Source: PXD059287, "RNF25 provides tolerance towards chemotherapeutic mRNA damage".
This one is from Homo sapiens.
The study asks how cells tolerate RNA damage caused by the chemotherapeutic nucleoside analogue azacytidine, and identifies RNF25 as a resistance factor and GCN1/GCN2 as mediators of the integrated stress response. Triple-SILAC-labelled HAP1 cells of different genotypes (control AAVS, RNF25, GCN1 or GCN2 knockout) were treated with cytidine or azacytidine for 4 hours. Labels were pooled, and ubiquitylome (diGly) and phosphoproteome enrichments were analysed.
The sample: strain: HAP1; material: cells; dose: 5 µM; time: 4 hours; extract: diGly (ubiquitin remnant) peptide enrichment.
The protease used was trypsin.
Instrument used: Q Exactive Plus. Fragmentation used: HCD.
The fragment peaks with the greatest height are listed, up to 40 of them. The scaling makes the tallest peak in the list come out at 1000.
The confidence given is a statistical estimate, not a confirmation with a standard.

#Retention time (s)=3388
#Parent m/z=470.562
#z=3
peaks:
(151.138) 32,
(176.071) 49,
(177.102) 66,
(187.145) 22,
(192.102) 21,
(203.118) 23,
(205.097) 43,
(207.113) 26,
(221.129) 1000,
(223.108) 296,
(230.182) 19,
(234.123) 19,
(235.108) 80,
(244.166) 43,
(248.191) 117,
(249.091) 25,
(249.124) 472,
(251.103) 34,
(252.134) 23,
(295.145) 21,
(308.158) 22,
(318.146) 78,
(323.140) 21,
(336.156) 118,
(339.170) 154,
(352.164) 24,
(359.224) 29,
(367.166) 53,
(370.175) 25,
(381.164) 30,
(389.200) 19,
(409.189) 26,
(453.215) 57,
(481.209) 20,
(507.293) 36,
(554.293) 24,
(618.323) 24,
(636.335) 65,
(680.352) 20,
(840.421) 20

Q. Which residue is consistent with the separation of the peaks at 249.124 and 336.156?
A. A difference of 87.032 is observed; it matches serine (S), residue mass 87.032.

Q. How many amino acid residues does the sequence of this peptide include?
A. The peptide has 12 residues.

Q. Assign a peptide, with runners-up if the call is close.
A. TFSYAGFEMQPK(+4.03), near certain

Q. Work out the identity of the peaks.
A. {"221.129": "a2", "249.124": "b2", "223.108": "internal SY-CO", "336.156": "b3", "248.191": "y2", "235.108": "internal FS", "318.146": "b3-H2O", "177.102": "internal GF-CO", "636.335": "y5", "205.097": "internal GF", "507.293": "y4", "251.103": "internal SY", "151.138": "y1", "359.224": "y3-NH3", "207.113": "internal FS-CO", "618.323": "y5-H2O", "308.158": "a3", "840.421": "y7", "481.209": "b4-H2O", "230.182": "y2-H2O"}

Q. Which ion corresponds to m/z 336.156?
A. m/z 336.156 is labelled b3, which refers to the first 3 residues (TFS), charge 1+.

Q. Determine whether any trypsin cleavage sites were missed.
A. Zero missed sites.

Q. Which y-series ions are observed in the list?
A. y1, y2, y4, y5 and y7.

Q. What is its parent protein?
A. T-complex protein 1 subunit eta (CCT7, Q99832), residues 219 to 230.